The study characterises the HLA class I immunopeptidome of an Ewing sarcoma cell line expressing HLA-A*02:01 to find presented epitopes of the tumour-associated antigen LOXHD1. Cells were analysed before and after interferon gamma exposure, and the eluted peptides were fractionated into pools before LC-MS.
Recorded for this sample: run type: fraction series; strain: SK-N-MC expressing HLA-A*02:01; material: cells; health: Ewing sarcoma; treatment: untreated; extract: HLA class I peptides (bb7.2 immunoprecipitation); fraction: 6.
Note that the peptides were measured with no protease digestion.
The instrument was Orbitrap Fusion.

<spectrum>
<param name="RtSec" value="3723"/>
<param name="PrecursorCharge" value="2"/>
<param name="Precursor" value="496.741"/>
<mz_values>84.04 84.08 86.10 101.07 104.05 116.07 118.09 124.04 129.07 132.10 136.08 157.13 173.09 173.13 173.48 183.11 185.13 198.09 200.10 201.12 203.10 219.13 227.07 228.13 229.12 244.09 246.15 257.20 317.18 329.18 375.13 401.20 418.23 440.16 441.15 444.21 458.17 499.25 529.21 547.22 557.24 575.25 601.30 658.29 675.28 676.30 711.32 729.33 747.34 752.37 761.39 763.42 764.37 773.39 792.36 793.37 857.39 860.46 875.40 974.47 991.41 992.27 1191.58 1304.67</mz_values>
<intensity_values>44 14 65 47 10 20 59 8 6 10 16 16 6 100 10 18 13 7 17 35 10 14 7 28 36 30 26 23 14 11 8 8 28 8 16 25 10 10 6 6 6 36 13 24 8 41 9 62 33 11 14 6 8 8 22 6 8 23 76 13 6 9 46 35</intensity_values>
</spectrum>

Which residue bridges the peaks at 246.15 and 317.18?
Gap 71.03: alanine (A), residue mass 71.04.

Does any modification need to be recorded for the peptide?
No modifications to list.

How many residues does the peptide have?
The peptide has 9 residues.

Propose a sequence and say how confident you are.
SIQDMTAQV
Confidence: 99%

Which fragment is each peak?
118.09 -> y1; 246.15 -> y2; 317.18 -> y3; 418.23 -> y4; 792.36 -> y7; 201.12 -> b2; 329.18 -> b3; 444.21 -> b4; 575.25 -> b5; 676.30 -> b6; 747.34 -> b7; 875.40 -> b8; 228.13 -> y2-H2O; 229.12 -> y2-NH3; 401.20 -> y4-NH3; 183.11 -> b2-H2O; 557.24 -> b5-H2O; 658.29 -> b6-H2O; 729.33 -> b7-H2O; 857.39 -> b8-H2O; 173.13 -> a2; 173.09 -> internal-TA; 200.10 -> internal-AQ; 244.09 -> internal-QD; 375.13 -> internal-QDM; 84.04 -> imm. Q-NH3; 86.10 -> imm. L/I; 101.07 -> imm. Q; 104.05 -> imm. M

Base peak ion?
Assignment for m/z 173.13: a2, i.e. the first 2 residues (SI), charge 1+, minus CO.

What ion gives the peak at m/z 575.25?
m/z 575.25: b5, the first 5 residues (SIQDM), charge 1+.

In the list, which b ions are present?
b2, b3, b4, b5, b6, b7 and b8.

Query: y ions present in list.
y1, y2, y3, y4 and y7.